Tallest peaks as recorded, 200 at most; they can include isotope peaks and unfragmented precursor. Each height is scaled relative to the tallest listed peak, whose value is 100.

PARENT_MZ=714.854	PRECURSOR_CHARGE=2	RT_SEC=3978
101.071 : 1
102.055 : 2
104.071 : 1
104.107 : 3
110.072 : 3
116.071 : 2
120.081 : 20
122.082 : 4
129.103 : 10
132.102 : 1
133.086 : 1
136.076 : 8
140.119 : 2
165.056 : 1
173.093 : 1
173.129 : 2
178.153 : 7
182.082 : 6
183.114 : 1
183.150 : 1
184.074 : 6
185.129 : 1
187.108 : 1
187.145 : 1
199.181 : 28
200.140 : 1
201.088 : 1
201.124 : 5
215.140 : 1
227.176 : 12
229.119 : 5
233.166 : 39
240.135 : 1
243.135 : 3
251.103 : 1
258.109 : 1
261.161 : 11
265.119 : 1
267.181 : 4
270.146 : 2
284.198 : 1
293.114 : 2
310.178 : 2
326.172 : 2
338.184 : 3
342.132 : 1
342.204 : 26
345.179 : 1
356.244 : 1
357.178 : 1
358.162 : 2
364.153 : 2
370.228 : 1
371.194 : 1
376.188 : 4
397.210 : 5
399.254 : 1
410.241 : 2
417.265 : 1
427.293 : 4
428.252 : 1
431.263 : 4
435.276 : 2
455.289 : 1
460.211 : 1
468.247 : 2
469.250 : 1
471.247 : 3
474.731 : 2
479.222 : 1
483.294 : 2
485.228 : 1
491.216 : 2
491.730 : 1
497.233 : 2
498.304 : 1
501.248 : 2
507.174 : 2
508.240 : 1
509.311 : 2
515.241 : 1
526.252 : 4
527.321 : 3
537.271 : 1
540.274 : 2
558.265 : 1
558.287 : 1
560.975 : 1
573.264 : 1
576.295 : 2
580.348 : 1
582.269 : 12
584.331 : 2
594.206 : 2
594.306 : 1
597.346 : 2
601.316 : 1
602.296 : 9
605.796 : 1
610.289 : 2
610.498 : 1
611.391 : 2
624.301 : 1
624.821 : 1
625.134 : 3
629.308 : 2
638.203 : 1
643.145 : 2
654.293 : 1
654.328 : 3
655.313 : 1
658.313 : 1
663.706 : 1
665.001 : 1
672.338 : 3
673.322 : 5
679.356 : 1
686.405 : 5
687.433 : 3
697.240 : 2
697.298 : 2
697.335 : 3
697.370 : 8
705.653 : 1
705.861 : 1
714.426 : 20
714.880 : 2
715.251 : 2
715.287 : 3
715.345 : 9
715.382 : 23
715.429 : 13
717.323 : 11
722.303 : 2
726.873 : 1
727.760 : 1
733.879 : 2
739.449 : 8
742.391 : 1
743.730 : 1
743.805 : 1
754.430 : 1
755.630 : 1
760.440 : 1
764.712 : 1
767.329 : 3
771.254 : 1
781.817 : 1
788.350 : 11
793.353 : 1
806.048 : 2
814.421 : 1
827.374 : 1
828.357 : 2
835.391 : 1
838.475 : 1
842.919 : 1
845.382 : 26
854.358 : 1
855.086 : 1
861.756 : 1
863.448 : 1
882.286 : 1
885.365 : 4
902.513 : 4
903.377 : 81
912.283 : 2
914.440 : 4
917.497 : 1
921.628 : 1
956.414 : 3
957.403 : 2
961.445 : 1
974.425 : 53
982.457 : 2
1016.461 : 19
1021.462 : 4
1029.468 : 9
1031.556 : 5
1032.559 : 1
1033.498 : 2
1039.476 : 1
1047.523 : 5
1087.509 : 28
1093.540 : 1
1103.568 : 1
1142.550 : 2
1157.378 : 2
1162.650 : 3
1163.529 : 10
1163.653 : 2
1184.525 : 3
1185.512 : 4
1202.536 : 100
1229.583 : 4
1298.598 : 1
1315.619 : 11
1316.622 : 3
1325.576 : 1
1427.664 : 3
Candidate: LLDIEQDTYRY
Probability correct: 0.99
Could also be: none in contention
Bond coverage: 10 of 10
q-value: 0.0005
Protein match: Syntaxin-binding protein 2 (STXBP2, Q15833)
Location: 256-266
Neutral mass: 1427.693 Da
Stretches of unproven order: none
Fragment ions:
mz,ion
101.07,Imm-Q
102.06,Imm-E
136.08,Imm-Y
182.08,y1
199.18,a2
201.12,LD-CO internal
215.14,IE-CO internal
227.18,b2
229.12,LD internal
243.14,IE internal
258.11,EQ internal
265.12,TY internal
338.18,y2
342.20,b3
358.16,DIE internal
371.19,IEQ internal
427.29,a4
455.29,b4
471.25,LDIE internal
501.25,y3
584.33,b5
602.30,y4
658.31,y10^2
717.32,y5
827.37,y6-H2O
828.36,y6-NH3
845.38,y6
956.41,y7-H2O
957.40,y7-NH3
974.43,y7
1087.51,y8
1184.53,y9-H2O
1185.51,y9-NH3
1202.54,y9
1298.60,y10-NH3
1315.62,y10
1316.62,y10+i

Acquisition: The sample was sourced from Homo sapiens. Sample details: strain: HCT116; material: colon cancer cells. Digestion protocol: none (no protease). Recorded on Orbitrap Fusion Lumos.